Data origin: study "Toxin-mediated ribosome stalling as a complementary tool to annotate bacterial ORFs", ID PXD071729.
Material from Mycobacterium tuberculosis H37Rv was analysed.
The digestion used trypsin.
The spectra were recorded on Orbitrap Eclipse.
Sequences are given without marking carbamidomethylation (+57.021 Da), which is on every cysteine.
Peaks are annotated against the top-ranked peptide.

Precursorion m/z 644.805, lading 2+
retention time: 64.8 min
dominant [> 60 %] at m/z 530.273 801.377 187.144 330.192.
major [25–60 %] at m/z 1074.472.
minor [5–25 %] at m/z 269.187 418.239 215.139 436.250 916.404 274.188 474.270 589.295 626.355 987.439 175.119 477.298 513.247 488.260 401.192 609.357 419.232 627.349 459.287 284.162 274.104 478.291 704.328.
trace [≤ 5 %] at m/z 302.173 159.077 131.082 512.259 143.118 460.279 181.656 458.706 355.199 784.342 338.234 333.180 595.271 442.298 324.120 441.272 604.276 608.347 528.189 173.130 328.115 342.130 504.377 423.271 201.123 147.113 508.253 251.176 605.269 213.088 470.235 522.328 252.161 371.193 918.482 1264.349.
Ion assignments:
131.082 int(SA-CO)
159.077 int(SA)
173.130 int(LS-CO)
175.119 y1
187.144 a2
201.123 int(LS)
213.088 int(DP)
215.139 b2
274.104 int(SAD)
274.188 y2
284.162 b3-H2O
302.173 b3
328.115 int(DPD)
355.199 b4-H2O
401.192 y7++
458.706 y8++
474.270 y4
589.295 y5
704.328 y6
784.342 y7-NH3
801.377 y7
916.404 y8
987.439 y9
1074.472 y10
What it could be: {"TLSADPDDAEVR": 0.99}
PTMs: none
Explained intensity: 51%
Protein: Probable diacyglycerol O-acyltransferase tgs2 (tgs2, P9WKC7)
Taxon: Mycobacterium tuberculosis